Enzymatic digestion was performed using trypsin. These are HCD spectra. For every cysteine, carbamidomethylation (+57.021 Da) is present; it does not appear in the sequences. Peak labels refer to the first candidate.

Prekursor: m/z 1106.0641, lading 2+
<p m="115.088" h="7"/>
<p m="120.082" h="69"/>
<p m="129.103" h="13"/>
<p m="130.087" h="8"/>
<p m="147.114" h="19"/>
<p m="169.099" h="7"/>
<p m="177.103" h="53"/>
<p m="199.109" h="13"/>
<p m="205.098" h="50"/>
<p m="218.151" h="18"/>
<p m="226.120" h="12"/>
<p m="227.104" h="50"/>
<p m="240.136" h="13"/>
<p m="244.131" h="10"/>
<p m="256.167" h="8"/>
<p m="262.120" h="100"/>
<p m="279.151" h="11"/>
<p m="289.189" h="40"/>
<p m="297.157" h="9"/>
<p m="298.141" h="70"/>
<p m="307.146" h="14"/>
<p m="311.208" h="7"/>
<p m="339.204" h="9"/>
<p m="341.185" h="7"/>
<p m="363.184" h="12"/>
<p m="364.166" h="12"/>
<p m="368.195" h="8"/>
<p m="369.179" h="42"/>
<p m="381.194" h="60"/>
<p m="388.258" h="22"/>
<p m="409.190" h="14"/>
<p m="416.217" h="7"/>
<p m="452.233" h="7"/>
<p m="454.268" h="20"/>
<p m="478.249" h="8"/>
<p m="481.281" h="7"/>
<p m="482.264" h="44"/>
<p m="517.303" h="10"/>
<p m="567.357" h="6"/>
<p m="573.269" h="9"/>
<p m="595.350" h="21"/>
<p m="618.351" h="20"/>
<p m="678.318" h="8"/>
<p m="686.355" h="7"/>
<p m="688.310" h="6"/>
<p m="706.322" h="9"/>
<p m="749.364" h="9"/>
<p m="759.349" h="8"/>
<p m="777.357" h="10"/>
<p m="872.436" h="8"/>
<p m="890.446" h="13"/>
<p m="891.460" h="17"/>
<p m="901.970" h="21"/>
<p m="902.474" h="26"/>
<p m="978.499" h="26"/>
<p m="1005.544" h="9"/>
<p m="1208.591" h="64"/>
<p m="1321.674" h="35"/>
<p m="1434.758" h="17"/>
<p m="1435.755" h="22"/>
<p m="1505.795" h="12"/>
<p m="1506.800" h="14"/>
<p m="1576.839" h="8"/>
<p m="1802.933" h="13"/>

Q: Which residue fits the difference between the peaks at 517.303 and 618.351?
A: Measured gap 101.048 versus residue mass 101.048: a match to threonine (T).

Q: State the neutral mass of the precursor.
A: The value is 2210.114 Da, the product of (m/z − 1.00728) and 2.

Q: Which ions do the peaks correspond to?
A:
ion	m/z
Imm-F	120.082
y1-H2O+	129.103
y1-NH3+	130.087
y1+	147.114
a2+	177.103
internal-PQ[Deamidated]-CO	199.109
b2+	205.098
y2+	218.151
internal-PQ[Deamidated]	227.104
internal-AAL	256.167
b3+	262.120
y3+	289.189
internal-PQ[Deamidated]A	298.141
internal-PQ[Deamidated]AA	369.179
a4+	381.194
y4+	388.258
b4+	409.190
internal-PQ[Deamidated]AAL	482.264
y5+	517.303
internal-PQ[Deamidated]AALI	595.350
y6+	618.351
b7-H2O+	688.310
b7+	706.322
a8+	749.364
b8-H2O+	759.349
b8+	777.357
b9-H2O+	872.436
b9+	890.446
y8+	891.460
y17++	901.970
y17++ iso1	902.474
y9+	978.499
y11+	1208.591
y12+	1321.674
y13+	1434.758
y13+ iso1	1435.755
y14+	1505.795
y14+ iso1	1506.800
y15+	1576.839
y17+	1802.933

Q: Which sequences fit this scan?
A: GFGFPQ[Deamidated]AALITESCITEVAAK [0.99]

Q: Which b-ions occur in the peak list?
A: b2, b3, b4, b7, b8 and b9.

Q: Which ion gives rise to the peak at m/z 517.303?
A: m/z 517.303 is labelled y5+, which refers to the last 5 residues (EVAAK), charge 1+.

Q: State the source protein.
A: Aldehyde oxidase (AOX1, Q06278), residues 922 to 942.